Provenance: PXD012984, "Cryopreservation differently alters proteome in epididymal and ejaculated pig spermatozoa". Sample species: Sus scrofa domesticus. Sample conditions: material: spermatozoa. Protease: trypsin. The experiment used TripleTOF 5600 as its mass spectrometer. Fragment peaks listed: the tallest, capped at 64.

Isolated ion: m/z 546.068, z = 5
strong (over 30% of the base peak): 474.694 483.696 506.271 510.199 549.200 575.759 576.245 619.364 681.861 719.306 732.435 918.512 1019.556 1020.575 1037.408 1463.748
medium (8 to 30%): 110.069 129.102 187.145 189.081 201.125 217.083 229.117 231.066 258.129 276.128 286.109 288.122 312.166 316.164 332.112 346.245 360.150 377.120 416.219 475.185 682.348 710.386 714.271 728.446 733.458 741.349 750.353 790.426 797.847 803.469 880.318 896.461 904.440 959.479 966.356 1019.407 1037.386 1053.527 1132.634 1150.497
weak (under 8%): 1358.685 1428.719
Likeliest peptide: NHC(cam)HVAC(cam)SALITDDLTDAIIC(cam)AKK (98%)
Modified residues: carbamidomethylation on C3, carbamidomethylation on C7 and carbamidomethylation on C21
Monoisotopic mass: 2725.2986 Da
Cleavages seen: 15 of 23
From protein: Lysozyme-like protein 1 (LOC100517051, A0A8D0UA14)
Residues: 92-115
Order not fixed by the main ion series: N1-H4, V5-A6, C7-S8, A22-K24
Explained peaks: 110.07 (imm(H)), 129.10 (y1-H2O), 201.13 (internal DL-CO), 217.08 (internal TD), 229.12 (internal DL), 288.12 (internal TDA), 332.11 (internal TDD), 346.25 (y3), 360.15 (b6^2+), 483.70 (b8^2+), 506.27 (y4), 510.20 (b9-H2O^2+), 549.20 (b4), 575.76 (b10^2+), 619.36 (y5), 681.86 (y12^2+), 719.31 (b6), 732.44 (y6), 797.85 (b14^2+), 803.47 (y7), 918.51 (y8), 966.36 (b8), 1019.41 (b9-H2O), 1019.56 (y9), 1037.41 (b9), 1132.63 (y10), 1150.50 (b10), 1463.75 (y13)